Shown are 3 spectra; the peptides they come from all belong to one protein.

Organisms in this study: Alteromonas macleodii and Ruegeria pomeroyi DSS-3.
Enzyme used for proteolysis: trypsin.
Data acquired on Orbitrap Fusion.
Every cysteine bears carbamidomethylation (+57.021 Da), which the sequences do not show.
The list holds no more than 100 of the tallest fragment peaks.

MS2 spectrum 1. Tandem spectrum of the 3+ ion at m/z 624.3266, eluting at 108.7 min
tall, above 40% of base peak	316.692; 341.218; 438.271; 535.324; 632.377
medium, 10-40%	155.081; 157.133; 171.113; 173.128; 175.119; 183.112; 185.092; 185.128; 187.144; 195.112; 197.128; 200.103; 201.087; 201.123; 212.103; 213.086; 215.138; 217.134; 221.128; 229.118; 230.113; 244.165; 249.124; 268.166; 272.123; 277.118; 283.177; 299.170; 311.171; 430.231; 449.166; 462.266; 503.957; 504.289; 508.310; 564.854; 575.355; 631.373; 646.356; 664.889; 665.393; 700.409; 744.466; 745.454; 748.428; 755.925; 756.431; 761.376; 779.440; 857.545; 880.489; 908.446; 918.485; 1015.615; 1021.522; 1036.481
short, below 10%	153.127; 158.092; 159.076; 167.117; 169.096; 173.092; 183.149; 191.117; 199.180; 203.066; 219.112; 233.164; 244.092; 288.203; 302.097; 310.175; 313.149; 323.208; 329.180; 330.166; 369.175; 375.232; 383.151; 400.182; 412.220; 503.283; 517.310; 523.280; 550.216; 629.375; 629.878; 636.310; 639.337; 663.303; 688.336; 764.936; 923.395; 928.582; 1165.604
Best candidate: GATVTFEGDITFPPPPPK
Conf.: 0.99
Peak identities:
244.17: y2
341.22: y3
171.11: y3(2+)
438.27: y4
535.32: y5
268.17: y5(2+)
632.38: y6
316.69: y6(2+)
779.44: y7
880.49: y8
230.11: b3
329.18: b4
430.23: b5
323.21: y3-H2O
212.10: b3-H2O
311.17: b4-H2O
412.22: b5-H2O
688.34: b7-H2O
302.10: internal-EGD
330.17: internal-DIT
449.17: internal-FEGD

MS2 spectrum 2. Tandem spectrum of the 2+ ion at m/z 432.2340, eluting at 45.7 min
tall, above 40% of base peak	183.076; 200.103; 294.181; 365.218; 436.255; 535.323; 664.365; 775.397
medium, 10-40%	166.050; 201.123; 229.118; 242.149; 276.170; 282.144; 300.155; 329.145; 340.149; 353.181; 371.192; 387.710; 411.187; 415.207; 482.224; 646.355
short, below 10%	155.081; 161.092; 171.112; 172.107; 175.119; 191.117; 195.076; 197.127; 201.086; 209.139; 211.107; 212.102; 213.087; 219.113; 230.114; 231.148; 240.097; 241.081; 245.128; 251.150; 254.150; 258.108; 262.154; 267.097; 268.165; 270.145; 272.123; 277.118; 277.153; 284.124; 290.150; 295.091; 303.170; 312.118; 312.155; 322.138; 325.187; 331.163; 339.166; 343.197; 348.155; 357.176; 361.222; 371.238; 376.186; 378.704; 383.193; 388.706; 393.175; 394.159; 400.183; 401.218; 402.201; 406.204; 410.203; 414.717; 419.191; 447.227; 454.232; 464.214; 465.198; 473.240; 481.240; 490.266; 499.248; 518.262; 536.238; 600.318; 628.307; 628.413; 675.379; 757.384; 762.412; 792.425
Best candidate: AQEVAAFK
Conf.: 0.99
Peak identities:
294.18: y2
365.22: y3
436.26: y4
535.32: y5
268.17: y5(2+)
664.37: y6
792.43: y7
200.10: b2
329.15: b3
499.25: b5
276.17: y2-H2O
277.15: y2-NH3
646.36: y6-H2O
775.40: y7-NH3
387.71: y7-H2O(2+)
183.08: b2-NH3
312.12: b3-NH3
410.20: b4-H2O
411.19: b4-NH3
481.24: b5-H2O
482.22: b5-NH3
172.11: a2
171.11: internal-VA
191.12: internal-AF-CO
201.12: internal-EV-CO
211.11: internal-EV-H2O
219.11: internal-AF
229.12: internal-EV
230.11: internal-QE-CO
240.10: internal-QE-H2O
242.15: internal-VAA
258.11: internal-QE
282.14: internal-EVA-H2O
290.15: internal-AAF
300.16: internal-EVA
339.17: internal-QEV-H2O
357.18: internal-QEV
371.19: internal-EVAA

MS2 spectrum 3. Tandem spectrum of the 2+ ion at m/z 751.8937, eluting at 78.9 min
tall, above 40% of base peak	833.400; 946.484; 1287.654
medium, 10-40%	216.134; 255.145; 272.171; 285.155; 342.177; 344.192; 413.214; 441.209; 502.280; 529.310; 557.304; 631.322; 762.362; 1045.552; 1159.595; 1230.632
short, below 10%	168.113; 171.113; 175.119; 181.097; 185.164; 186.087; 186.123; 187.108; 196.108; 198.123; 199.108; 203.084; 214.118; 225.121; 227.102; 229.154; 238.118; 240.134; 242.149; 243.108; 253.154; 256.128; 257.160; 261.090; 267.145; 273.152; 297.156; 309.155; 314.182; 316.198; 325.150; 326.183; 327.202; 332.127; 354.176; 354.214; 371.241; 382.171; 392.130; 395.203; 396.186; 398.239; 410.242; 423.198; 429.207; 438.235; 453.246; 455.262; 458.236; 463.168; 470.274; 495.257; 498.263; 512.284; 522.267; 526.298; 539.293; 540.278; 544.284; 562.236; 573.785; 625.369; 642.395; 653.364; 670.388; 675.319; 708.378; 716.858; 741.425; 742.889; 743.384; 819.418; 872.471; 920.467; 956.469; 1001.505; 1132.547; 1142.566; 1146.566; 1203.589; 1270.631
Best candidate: SKGANVIAMEMVPR
Conf.: 0.99
Peak identities:
175.12: y1
272.17: y2
371.24: y3
502.28: y4
631.32: y5
762.36: y6
833.40: y7
946.48: y8
1045.55: y9
1159.60: y10
1230.63: y11
1287.65: y12
708.38: y13(2+)
216.13: b2
273.15: b3
344.19: b4
458.24: b5
557.30: b6
670.39: b7
741.43: b8
872.47: b9
1001.51: b10
1132.55: b11
354.21: y3-NH3
1142.57: y10-NH3
1270.63: y12-NH3
198.12: b2-H2O
199.11: b2-NH3
255.15: b3-H2O
256.13: b3-NH3
326.18: b4-H2O
441.21: b5-NH3
539.29: b6-H2O
540.28: b6-NH3
653.36: b7-NH3
316.20: a4
529.31: a6
642.40: a7
742.89: precursor-H2O(2+)
743.38: precursor-NH3(2+)
186.09: internal-AN
186.12: internal-KG
203.08: internal-AM
214.12: internal-NV
243.11: internal-GAN
257.16: internal-KGA
261.09: internal-ME
285.16: internal-ANV
327.20: internal-NVI
332.13: internal-AME
342.18: internal-GANV
392.13: internal-MEM
398.24: internal-ANVI
463.17: internal-AMEM

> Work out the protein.
NAD(P) transhydrogenase subunit alpha (pntA, Q5LPM8, Ruegeria pomeroyi).

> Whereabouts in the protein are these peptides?
SKGANVIAMEMVPR (109-122), GATVTFEGDITFPPPPPK (362-379), AQEVAAFK (401-408).

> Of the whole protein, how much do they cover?
In residues: 40 of 523, or 8%.